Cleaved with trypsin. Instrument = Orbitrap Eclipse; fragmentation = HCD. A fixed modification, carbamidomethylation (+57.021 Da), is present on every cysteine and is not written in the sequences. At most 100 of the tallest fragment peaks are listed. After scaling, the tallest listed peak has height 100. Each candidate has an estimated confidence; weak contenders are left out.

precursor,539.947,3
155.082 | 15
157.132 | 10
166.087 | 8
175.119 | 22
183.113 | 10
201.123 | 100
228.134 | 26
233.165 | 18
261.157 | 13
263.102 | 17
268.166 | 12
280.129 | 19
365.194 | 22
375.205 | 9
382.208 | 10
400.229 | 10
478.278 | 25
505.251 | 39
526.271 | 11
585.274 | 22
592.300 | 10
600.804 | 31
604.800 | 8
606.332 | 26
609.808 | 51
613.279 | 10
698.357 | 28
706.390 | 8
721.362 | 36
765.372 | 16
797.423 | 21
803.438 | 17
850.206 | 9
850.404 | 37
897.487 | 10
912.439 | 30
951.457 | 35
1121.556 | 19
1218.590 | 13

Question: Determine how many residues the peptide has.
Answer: Residue count: 15.

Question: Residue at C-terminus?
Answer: R, that is, arginine.

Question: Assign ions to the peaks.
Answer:
y10++	609.808
y6	850.404
y5	721.362
y7	951.457
y10-H2O++	600.804
y4	606.332
b3	228.134
y3	478.278
y1	175.119
y2	365.194
y9	1121.556
PG internal	155.082
PGL internal	268.166
b5-H2O	382.208
PGLTED internal	613.279

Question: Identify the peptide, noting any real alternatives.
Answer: AGVATPGLTEDQLW[Trp->Kynurenin]R
Confidence: very likely

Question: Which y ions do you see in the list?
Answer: y1, y2, y3, y4, y5, y6, y7, y9 and y10.

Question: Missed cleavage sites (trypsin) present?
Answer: Missed sites: 0.

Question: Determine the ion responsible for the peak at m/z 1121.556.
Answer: The ion y9 gives the peak at m/z 1121.556; it corresponds to the last 9 residues (GLTEDQLWR), charge 1+.

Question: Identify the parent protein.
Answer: Sidoreflexin (Sfxn3, G3IDB0), residues 55 to 69.